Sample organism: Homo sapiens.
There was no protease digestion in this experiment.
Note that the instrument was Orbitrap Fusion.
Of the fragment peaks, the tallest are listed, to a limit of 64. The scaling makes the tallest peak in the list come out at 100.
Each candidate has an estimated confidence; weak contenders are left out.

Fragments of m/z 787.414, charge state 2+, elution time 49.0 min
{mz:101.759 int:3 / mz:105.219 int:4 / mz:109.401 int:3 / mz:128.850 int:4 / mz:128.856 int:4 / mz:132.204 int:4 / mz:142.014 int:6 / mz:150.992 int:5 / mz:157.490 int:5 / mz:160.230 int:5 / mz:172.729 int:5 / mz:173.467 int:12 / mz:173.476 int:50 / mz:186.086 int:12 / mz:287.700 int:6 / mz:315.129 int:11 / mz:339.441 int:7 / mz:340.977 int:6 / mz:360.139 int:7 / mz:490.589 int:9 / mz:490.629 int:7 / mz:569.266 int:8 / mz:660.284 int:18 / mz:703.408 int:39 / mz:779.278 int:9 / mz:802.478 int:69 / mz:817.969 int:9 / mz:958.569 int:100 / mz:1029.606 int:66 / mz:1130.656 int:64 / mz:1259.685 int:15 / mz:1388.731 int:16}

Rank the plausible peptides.
GQEETAGVVSTNLIR 99%

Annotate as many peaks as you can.
  186.086 b2
  315.129 b3
  360.139 internal EET
  703.408 y6
  802.478 y7
  958.569 y9
  1029.606 y10
  1130.656 y11
  1259.685 y12
  1388.731 y13